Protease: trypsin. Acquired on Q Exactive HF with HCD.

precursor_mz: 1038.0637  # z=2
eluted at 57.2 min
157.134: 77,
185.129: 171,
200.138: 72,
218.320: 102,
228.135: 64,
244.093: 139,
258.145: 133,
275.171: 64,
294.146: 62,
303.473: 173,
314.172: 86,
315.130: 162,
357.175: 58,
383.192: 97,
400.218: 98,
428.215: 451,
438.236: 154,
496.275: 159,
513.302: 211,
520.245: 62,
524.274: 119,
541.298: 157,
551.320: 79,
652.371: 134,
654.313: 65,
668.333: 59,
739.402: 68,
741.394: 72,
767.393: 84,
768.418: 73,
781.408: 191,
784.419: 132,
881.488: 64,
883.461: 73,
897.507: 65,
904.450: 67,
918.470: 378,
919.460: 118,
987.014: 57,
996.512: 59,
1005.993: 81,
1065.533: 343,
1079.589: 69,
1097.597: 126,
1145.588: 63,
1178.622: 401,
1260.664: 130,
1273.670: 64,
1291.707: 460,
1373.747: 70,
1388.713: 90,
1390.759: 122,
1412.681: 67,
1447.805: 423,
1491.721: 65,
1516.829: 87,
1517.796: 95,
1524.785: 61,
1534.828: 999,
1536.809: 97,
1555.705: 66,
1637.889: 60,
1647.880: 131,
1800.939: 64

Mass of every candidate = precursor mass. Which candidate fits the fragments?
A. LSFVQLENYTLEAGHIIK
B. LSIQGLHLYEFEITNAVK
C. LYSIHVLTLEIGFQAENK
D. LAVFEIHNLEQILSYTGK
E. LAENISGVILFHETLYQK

E fits best. b and y ions matched: 0 for A, 1 for B, 0 for C, 1 for D and 21 for E.

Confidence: 0.99
Fragment matches: 275.171 (y2), 438.236 (y3), 551.320 (y4), 652.371 (y5), 781.408 (y6), 918.470 (y7), 1065.533 (y8), 1178.622 (y9), 1291.707 (y10), 1390.759 (y11), 1447.805 (y12), 1534.828 (y13), 881.488 (y15^2), 185.129 (b2), 314.172 (b3), 428.215 (b4), 541.298 (b5), 784.419 (b8), 897.507 (b9), 1637.889 (b15), 1800.939 (b16), 258.145 (y2-NH3), 1373.747 (y11-NH3), 1516.829 (y13-H2O), 1517.796 (y13-NH3), 524.274 (b5-NH3), 668.333 (b7-NH3), 767.393 (b8-NH3), 157.134 (a2), 400.218 (a4), 513.302 (a5), 200.138 (internal-NI-CO), 228.135 (internal-NI), 244.093 (internal-EN), 315.130 (internal-AEN), 357.175 (internal-ENI)